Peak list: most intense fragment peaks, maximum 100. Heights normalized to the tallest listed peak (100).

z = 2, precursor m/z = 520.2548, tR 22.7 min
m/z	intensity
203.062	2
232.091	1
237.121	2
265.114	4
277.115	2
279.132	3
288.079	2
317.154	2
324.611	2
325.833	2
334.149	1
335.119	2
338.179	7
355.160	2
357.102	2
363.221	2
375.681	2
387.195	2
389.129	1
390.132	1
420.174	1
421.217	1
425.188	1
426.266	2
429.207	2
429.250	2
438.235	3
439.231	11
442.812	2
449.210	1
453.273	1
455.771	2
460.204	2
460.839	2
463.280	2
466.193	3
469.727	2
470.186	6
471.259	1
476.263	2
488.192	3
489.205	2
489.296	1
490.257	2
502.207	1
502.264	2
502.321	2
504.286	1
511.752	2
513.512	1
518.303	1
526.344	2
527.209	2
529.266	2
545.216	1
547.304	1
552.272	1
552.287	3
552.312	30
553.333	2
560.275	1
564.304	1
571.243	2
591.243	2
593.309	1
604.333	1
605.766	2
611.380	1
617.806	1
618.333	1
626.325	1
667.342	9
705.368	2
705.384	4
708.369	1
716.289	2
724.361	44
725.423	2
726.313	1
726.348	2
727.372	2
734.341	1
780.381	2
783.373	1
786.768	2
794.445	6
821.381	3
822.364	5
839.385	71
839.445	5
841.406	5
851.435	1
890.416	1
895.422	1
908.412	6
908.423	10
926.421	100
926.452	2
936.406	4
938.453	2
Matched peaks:
338.18	y2
439.23	y3
552.31	y4
667.34	y5
724.36	y6
839.39	y7
926.42	y8
488.19	b5
421.22	y3-H2O
821.38	y7-H2O
822.36	y7-NH3
908.41	y8-H2O
355.16	b4-H2O
470.19	b5-H2O
460.20	a5
511.75	precursor-NH3²⁺
Best match: LSDGDLTYR (confidence 99%)
Formula: C44H70N12O17
Calculated mass: 1038.4982 Da
Matched intensity: 64%
Cleavages seen: 7 of 8
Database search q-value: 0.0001
Protein match: Methyl-accepting chemotaxis protein (CCNA_00348, A0A0H3C535)
Organism: Caulobacter vibrioides
Precursor neutral mass: 1038.495 Da
Stretches of unproven order: Y8-R9

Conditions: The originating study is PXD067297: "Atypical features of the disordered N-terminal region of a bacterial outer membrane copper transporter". This one is from Caulobacter vibrioides NA1000. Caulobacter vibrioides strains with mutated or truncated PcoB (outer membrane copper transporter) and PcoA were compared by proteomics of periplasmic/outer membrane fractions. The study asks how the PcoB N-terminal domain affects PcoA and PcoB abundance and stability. Experimental condition: strain: NA1000; medium: PYE. Protease: trypsin. The mass spectrometer was timsTOF Pro.